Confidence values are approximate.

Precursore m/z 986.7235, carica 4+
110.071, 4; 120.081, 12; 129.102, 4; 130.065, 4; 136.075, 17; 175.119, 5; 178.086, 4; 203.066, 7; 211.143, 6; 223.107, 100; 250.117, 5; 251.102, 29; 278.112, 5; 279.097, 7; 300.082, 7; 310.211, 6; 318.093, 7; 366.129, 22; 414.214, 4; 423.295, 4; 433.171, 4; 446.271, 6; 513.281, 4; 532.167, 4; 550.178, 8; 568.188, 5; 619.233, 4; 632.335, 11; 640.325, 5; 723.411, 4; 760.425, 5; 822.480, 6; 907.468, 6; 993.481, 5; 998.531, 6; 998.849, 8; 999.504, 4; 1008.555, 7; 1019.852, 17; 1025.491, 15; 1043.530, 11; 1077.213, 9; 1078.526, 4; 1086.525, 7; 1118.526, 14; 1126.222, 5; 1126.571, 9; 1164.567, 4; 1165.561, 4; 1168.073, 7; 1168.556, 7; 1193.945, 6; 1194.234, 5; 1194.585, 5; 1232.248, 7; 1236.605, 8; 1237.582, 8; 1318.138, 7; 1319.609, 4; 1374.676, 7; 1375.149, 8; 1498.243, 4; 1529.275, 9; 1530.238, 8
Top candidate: SYDSDFTAPLVLYHVWPALMENDC[Carbamidomethyl]VIM[Oxidation]KGEAVTR
Confidence: confident
Alternative assignments: none in contention
PTMs: carbamidomethylation on C24 and oxidation on M27
Formula: C176H267N43O54S3
Monoisotopic mass: 3942.8631 Da
Precursor error: +0.5 ppm
Cleavages seen: 19 of 33
Protein match: Mitochondria-eating protein (SPATA18, Q8TC71)
Protein positions: 456-489
Organism: Homo sapiens
Observed mass: 3942.865 Da
Order not shown by the fragments: S1-Y2, P9-V11, P17-D23, C24-I26, G29-E30, A31-T33
Peaks accounted for:
- imm. H, 110.071
- imm. F, 120.081
- imm. Y, 136.075
- y1, 175.119
- int. DS, 203.066
- int. PL, 211.143
- a2, 223.107
- b2, 251.102
- int. YD, 279.097
- int. DSD-H2O, 300.082
- int. PLV, 310.211
- int. DSD, 318.093
- b3, 366.129
- int. LYH, 414.214
- int. PLVL, 423.295
- y4, 446.271
- int. VLYH, 513.281
- b5-H2O, 550.178
- b5, 568.188
- y6, 632.335
- y11(2+), 640.325
- y7, 760.425
- y8, 907.468
- y26(3+), 1019.852
- y18(2+), 1025.491
- y27(3+), 1043.530
- y28(3+), 1077.213
- y19-CH4SO(2+), 1086.525
- y19(2+), 1118.526
- y29(3+), 1126.222
- y30(3+), 1164.567
- y20(2+), 1168.073
- y21(2+), 1236.605
- y22(2+), 1318.138
- y23(2+), 1374.676
- y26(2+), 1529.275

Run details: The sample is from Homo sapiens. The sample: material: ejaculated spermatozoa. Protease used: trypsin. Fragmentation mode: HCD.